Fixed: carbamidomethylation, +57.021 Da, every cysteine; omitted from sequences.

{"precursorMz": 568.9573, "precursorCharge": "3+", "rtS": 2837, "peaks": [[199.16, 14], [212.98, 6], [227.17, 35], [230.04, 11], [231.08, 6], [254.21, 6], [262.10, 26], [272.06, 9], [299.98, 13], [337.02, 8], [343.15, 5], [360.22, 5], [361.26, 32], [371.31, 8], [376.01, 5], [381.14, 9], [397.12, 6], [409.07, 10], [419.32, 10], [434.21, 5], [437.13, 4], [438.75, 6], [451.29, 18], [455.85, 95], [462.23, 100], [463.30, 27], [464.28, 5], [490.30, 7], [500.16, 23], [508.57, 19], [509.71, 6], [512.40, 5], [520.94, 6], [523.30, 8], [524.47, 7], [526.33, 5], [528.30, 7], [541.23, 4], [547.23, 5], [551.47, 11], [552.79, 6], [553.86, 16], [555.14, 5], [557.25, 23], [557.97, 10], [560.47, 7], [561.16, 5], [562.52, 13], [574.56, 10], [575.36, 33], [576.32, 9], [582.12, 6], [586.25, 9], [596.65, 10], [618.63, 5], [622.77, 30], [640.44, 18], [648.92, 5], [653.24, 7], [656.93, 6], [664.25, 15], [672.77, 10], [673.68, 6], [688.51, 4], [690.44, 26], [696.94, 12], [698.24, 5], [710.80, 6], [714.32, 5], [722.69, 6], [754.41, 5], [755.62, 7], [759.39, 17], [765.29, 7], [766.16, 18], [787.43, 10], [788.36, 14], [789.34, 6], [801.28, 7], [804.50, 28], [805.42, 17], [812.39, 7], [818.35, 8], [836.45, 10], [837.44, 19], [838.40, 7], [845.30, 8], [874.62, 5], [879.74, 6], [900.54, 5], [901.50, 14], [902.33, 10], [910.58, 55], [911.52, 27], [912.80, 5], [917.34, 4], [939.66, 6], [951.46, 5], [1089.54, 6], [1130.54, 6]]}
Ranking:
* STHSDIFLNDITVSR - 99%
Calculated monoisotopic mass: 1703.8479 Da
Error: +1.3 ppm
Cleavages seen: 10 of 14
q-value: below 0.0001
Protein match: FHA domain-containing protein (H641_01256, U1F2U0)
Location: 103-117
Precursor neutral mass: 1703.850 Da
Order not fixed by the main ion series: S1-T2, H3-D5, I6-F7
Fragment ions: y_2 = 262.10; y_3 = 361.26; y_4 = 462.23; y_5 = 575.36; y_7 = 804.50; y_13^2 = 759.39; b_5 = 528.30; b_7 = 788.36; b_8 = 901.50; b_8^2 = 451.29; b_9^2 = 508.57; b_10 = 1130.54; b_11^2 = 622.77; b_12^2 = 672.77; b_14^2 = 766.16; y_7-NH3 = 787.43; y_6 or y_12^2 = 690.44; y_4 M+1 = 463.30; y_5 M+1 = 576.32; b_7 M+1 = 789.34; y_7 M+1 = 805.42; b_8 M+1 = 902.33

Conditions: Source species: Cutibacterium granulosum DSM 20700. The digesting enzyme was trypsin. Fragmentation by CID; spectra measured on Orbitrap Fusion Lumos. Fragment m/z values are accurate only to about 0.5.